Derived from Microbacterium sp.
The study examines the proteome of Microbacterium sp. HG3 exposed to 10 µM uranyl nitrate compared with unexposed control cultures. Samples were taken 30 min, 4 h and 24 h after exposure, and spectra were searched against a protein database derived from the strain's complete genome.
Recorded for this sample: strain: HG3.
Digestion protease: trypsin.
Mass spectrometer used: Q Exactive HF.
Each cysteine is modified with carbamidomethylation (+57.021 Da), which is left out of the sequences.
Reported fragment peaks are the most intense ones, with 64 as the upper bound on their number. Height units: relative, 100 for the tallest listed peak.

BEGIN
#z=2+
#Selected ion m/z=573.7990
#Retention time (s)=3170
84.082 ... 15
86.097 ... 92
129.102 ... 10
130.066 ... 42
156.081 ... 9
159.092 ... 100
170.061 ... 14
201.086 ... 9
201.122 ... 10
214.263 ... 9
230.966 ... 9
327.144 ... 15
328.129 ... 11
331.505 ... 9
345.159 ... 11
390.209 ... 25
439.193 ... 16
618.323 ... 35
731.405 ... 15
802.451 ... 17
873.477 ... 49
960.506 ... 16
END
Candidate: WSAALLDSQR
How sure: very strong, 99%
Calculated monoisotopic mass: 1145.5829 Da; Share of listed intensity explained: 70%; Backbone bonds with an ion: 6 of 9; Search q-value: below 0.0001; Precursor neutral mass: 1145.583 Da
Labelled peaks: y3 (390.21), y5 (618.32), y6 (731.41), y7 (802.45), y8 (873.48), y9 (960.51), b3 (345.16), b3-H2O (327.14), imm. L/I (86.10), imm. W (159.09)